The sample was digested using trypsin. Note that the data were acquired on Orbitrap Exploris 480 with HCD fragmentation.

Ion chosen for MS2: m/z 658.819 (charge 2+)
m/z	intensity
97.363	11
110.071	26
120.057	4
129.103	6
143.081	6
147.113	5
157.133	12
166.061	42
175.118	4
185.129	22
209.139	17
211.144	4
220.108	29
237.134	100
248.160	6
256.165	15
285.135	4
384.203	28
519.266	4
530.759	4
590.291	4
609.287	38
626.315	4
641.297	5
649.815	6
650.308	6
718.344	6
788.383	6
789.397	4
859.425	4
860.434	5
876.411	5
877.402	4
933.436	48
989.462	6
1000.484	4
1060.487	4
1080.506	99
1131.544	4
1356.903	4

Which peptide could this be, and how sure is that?
VHFGGTASEQAGR 0.99

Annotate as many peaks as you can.
110.071 is imm. H, 175.118 is y1, 209.139 is a2, 237.134 is b2, 285.135 is int(HF), 384.203 is b3, 609.287 is y12²⁺, 649.815 is parent-H2O²⁺, 650.308 is parent-NH3²⁺, 718.344 is y7, 876.411 is y9, 933.436 is y10, 1080.506 is y11

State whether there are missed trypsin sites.
No.